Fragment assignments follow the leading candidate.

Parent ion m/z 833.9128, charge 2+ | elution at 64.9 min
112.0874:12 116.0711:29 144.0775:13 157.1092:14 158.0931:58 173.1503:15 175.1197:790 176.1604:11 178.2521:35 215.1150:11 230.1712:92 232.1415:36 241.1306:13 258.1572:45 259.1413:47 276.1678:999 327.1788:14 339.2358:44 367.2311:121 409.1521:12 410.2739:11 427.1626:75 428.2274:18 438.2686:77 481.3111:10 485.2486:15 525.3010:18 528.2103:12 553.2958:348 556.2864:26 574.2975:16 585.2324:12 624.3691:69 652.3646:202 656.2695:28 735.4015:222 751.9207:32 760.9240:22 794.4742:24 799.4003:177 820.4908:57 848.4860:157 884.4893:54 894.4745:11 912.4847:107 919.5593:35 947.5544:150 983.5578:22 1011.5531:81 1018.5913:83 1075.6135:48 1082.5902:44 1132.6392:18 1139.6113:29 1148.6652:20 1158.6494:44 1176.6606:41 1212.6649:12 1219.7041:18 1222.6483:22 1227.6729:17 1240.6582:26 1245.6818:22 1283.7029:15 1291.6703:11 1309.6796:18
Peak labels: 175.1197 (y1+ +R); 276.1678 (y2+ +T); 427.1626 (y3+ +C[Trioxidation]); 528.2103 (y4+ +T); 585.2324 (y5+ +G); 656.2695 (y6+ +A); 367.2311 (b1+ +[TMT6plex]-H); 438.2686 (b2+ +A); 553.2958 (b3+ +D); 652.3646 (b4+ +V); 799.4003 (b5+ +M[Oxidation]); 912.4847 (b6+ +I); 1011.5531 (b7+ +V); 1082.5902 (b8+ +A); 1139.6113 (b9+ +G); 1240.6582 (b10+ +T); 157.1092 (y1-H2O+); 158.0931 (y1-NH3+); 258.1572 (y2-H2O+); 259.1413 (y2-NH3+); 409.1521 (y3-H2O+); 735.4015 (b5-CH4SO+); 848.4860 (b6-CH4SO+); 894.4745 (b6-H2O+); 947.5544 (b7-CH4SO+); 1018.5913 (b8-CH4SO+); 1075.6135 (b9-CH4SO+); 1176.6606 (b10-CH4SO+); 1222.6483 (b10-H2O+); 339.2358 (a1+); 410.2739 (a2+); 525.3010 (a3+); 624.3691 (a4+); 884.4893 (a6+); 983.5578 (a7+); 1212.6649 (a10+); 112.0874 (R-NH3 immonium); 230.1712 (tag ion)
Peptide: [TMT6plex]-HADVM[Oxidation]IVAGTC[Trioxidation]TR
Confidence: high
Alternative assignments: -
PTMs: a TMT 6/10/11-plex tag on the N-terminus, oxidation on M5 and trioxidation on C11; Theoretical neutral mass: 1665.8017 Da; Error: +5.6 ppm; Intensity explained: 88%; Bond coverage: 12 of 12; Source protein: NADH-quinone oxidoreductase subunit B (nuoB, B8FRK6)

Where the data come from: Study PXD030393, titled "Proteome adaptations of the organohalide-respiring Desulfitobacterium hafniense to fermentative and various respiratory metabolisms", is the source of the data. The sample originates from Desulfitobacterium hafniense DCB-2. The sample: strain: DCB-2; material: cells; extract: OFF-Gel peptide fraction; fraction: 04. Peptides were produced with trypsin as the protease. The peptide ions were fragmented by HCD; the mass spectrometer was Orbitrap Fusion Lumos.